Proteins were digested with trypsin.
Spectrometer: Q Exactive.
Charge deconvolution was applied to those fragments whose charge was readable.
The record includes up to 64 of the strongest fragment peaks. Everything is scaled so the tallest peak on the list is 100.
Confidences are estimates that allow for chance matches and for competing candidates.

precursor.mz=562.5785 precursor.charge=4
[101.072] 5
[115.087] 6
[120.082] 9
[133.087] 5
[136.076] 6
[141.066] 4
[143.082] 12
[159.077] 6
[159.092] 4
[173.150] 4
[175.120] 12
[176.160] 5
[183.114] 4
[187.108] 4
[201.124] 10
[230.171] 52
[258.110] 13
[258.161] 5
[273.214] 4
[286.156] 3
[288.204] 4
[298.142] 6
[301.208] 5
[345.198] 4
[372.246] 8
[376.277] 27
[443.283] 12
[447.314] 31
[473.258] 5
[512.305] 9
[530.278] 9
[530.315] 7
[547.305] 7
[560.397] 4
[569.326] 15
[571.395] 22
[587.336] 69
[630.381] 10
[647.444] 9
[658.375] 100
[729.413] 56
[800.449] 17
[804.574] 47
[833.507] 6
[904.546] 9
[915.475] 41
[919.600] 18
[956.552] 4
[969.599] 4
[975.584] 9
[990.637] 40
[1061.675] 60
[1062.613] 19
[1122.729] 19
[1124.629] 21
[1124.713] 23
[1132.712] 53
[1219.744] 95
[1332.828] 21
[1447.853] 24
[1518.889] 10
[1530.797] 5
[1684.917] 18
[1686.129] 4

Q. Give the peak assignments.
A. 115.087 = internal AA-CO, 141.066 = internal AS-H2O, 143.082 = internal AA, 159.077 = internal AS, 183.114 = internal LS-H2O, 201.124 = internal LS, 230.171 = cleaved tag, 258.110 = internal AAD, 273.214 = a1, 301.208 = b1, 372.246 = b2, 376.277 = y1, 443.283 = b3, 447.314 = y2, 512.305 = b4-H2O, 530.315 = b4, 569.326 = b5-H2O, 587.336 = b5, 630.381 = a6, 658.375 = b6, 729.413 = b7, 800.449 = b8, 804.574 = y3, 915.475 = b9, 919.600 = y4, 990.637 = y5, 1061.675 = y6, 1132.712 = y7, 1219.744 = y8, 1332.828 = y9, 1447.853 = y10, 1518.889 = y11

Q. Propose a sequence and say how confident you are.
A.
1. (+229.16)-AAASGAAADLSAAADK(+229.16)AK(+229.16) | confident

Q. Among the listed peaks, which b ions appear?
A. b1, b2, b3, b4, b5, b6, b7, b8 and b9.

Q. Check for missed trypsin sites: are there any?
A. The sequence shows 1: after K16.

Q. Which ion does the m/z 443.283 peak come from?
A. Peak at m/z 443.283, assigned b3: the first 3 residues (AAA), charge 1+.